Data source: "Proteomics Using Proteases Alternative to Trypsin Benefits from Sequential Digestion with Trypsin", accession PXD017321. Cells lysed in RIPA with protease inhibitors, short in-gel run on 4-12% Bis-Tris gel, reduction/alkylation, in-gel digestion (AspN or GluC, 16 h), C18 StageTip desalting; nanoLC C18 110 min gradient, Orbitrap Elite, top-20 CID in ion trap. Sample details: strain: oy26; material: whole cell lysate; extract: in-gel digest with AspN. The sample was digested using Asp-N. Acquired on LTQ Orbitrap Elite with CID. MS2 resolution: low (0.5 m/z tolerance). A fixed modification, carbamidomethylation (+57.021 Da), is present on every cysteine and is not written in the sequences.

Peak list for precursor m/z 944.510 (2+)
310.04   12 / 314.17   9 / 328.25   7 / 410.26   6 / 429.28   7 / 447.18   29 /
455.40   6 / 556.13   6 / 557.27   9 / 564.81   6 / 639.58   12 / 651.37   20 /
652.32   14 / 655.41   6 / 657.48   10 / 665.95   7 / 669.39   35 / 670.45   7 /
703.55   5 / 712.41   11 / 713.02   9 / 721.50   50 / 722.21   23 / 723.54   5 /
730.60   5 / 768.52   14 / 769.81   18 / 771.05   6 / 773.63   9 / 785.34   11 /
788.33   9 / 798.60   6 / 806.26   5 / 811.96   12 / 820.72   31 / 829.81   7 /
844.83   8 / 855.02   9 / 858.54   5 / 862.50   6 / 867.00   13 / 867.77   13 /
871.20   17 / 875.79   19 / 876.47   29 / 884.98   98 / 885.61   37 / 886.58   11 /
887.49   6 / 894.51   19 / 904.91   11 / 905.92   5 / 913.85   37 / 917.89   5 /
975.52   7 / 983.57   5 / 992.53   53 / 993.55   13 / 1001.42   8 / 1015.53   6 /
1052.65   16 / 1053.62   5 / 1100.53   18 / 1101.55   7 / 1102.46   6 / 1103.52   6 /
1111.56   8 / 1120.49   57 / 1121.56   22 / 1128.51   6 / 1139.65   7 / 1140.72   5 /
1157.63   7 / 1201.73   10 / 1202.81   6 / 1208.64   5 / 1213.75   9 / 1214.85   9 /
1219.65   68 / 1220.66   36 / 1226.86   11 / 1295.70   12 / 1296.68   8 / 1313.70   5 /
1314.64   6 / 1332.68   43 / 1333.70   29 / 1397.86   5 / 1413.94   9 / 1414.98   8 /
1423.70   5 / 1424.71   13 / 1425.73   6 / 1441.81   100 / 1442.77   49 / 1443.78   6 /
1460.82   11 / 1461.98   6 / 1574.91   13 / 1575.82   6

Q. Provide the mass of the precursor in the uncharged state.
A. The calculation (m/z − 1.00728) × 2 returns 1887.005 Da.

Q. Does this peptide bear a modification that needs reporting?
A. Yes, the peptide carries acetylation on the N-terminus.

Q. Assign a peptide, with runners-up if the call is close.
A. [Acetyl]-SALNKIVKRSSSQPTET
Confidence in the match: 0.99

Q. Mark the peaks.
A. 1441.81: b13 | 884.98: b16++ | 1219.65: y11 | 1120.49: y10 | 992.53: y9 | 721.50: b13++ | 1442.77: b13 isotope | 1332.68: y12 | 1220.66: y11 isotope | 669.39: b6 | 820.72: b15++ | 447.18: y4 | 1333.70: y12 isotope | 1121.56: y10 isotope | 651.37: b6-H2O | 1052.65: b9 | 768.52: b7 | 1574.91: y14 | 993.55: y9 isotope | 1424.71: b13-NH3 | 1295.70: b12-H2O | 1226.86: b11 | 1460.82: y13 | 657.48: b12++ | 314.17: b3 | 557.27: y5-H2O | 1139.65: b10 | 429.28: y4-H2O | 975.52: y9-NH3 | 670.45: b6 isotope | 1314.64: y12-H2O | 1575.82: y14 isotope | 1461.98: y13 isotope | 410.26: b4-H2O | 1425.73: b13-NH3 isotope | 1208.64: b11-H2O | 1053.62: b9 isotope | 1423.70: b13-H2O | 1140.72: b10 isotope | 1313.70: b12